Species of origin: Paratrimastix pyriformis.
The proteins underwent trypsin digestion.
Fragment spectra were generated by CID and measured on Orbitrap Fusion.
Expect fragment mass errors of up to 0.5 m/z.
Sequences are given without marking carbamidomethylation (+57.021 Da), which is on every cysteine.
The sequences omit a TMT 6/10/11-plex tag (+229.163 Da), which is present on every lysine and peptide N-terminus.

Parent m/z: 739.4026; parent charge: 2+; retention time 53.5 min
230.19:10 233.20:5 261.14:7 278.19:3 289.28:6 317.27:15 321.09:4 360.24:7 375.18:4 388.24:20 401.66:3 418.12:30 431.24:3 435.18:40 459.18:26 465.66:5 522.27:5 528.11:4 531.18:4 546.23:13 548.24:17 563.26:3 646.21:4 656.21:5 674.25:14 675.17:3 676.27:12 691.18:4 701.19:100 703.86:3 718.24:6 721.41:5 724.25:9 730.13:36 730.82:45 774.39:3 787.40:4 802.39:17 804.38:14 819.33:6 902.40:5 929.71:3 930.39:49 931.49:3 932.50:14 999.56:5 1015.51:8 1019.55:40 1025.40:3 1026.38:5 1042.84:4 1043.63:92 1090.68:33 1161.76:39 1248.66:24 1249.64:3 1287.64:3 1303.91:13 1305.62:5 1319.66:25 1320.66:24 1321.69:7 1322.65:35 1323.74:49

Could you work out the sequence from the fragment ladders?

The 2+ precursor at m/z 739.4026 corresponds to a neutral mass of 1476.791 Da.

y ions, from the C-terminus, starting at water plus a proton (19.018):
y? 435.18: +416.16 = an open gap
y? 548.24: +113.06 = L/I
y? 676.27: +128.03 = Q
y? 804.38: +128.11 = Q
y? 932.50: +128.12 = Q
y? 1019.55: +87.05 = S
y? 1090.68: +71.13 = A
y? 1161.76: +71.08 = A
Whole peptide (MH+) minus the last y ion: 316.04 = S with the terminal +229.16

b series | from N-terminus | start H+ (1.007):
b1 317.27: +316.26 = S with the terminal +229.16
b2 388.24: +70.97 = A
b3 459.18: +70.94 = A
b4 546.23: +87.05 = S
b5 674.25: +128.02 = Q
b6 802.39: +128.14 = Q
b7 930.39: +128.00 = Q
b8 1043.63: +113.24 = L/I
b10 1303.91: +260.28 = a gap that may be E + M, or F + L/I, or L/I + M(+15.99), or P + Y (this step gives no order)
From the end of the b ladder to the whole peptide (MH+, less water): 155.88 = R

Together the steps give SAASQQQL<260.28>R, with each open stretch written as its mass. L stands for leucine or isoleucine, which have the same mass.

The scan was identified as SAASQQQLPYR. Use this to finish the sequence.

PY accounts for the 260.28 gap (calc. 260.116).
Calculated mass 1476.789 Da; observed 1476.791 Da.

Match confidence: 0.99
Fragment ions:
y3 435.18
y4 548.24
y5 676.27
y6 804.38
y7 932.50
y8 1019.55
y9 1090.68
y10 1161.76
b1 317.27
b2 388.24
b3 459.18
b4 546.23
b5 674.25
b6 802.39
b7 930.39
b8 1043.63
b10 1303.91
y2-NH3 321.09
y3-NH3 418.12
y4-NH3 531.18
y6-NH3 787.40
b5-H2O 656.21
b8-H2O 1025.40
b8-NH3 1026.38
a1 289.28
a2 360.24
a3 431.24
a6 774.39
a7 902.40
a8 1015.51
precursor-H2O^2 730.82
b5 iso1 675.17
b7 iso1 931.49